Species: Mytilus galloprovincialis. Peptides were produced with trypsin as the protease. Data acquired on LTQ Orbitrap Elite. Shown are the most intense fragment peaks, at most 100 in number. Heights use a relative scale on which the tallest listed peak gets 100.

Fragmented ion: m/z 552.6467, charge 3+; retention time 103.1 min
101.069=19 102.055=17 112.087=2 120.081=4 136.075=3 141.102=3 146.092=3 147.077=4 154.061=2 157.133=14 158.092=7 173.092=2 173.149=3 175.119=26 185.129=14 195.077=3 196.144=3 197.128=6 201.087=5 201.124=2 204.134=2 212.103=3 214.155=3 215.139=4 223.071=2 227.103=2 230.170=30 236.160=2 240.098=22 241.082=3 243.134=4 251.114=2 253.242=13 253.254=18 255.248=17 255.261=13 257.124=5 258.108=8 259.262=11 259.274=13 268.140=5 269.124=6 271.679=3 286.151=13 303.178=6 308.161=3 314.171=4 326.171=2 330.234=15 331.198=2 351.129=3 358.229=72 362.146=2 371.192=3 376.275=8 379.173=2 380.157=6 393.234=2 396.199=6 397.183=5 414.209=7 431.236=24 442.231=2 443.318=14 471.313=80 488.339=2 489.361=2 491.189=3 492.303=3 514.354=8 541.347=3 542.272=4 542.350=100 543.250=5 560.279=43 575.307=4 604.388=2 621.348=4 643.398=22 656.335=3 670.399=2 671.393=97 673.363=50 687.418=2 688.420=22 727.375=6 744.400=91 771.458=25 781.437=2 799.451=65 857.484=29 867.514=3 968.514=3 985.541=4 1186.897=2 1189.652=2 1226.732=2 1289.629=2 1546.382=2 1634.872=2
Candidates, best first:
* (tmt)-QLAEQIALEQQR | near certain
Molecular formula: C68[13C]4H123N20[15N]O23
Monoisotopic mass: 1654.9205 Da
Bonds covered: 11 of 11
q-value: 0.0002
Protein's organism: Mytilus galloprovincialis
What each peak is: 101.07 -> immonium Q, 102.06 -> immonium E, 112.09 -> immonium R-NH3, 157.13 -> internal-LA-CO, 158.09 -> y1-NH3, 173.09 -> internal-AE-CO, 175.12 -> y1, 185.13 -> internal-LA, 201.09 -> internal-AE, 215.14 -> internal-LE-CO, 230.17 -> intact tag, 240.10 -> internal-EQ-H2O, 243.13 -> internal-LE, 257.12 -> internal-QQ, 258.11 -> internal-EQ, 286.15 -> y2-NH3, 303.18 -> y2, 314.17 -> internal-LAE, 330.23 -> a1, 358.23 -> b1, 371.19 -> internal-EQI, 414.21 -> y3-NH3, 431.24 -> y3, 442.23 -> internal-LAEQ, 443.32 -> a2, 471.31 -> b2, 514.35 -> a3, 542.27 -> y4-H2O, 542.35 -> b3, 543.25 -> y4-NH3, 560.28 -> y4, 643.40 -> a4, 656.34 -> y5-NH3, 671.39 -> b4, 673.36 -> y5, 727.38 -> y6-NH3, 744.40 -> y6, 771.46 -> a5, 781.44 -> b5-H2O, 799.45 -> b5, 857.48 -> y7, 968.51 -> y8-NH3, 985.54 -> y8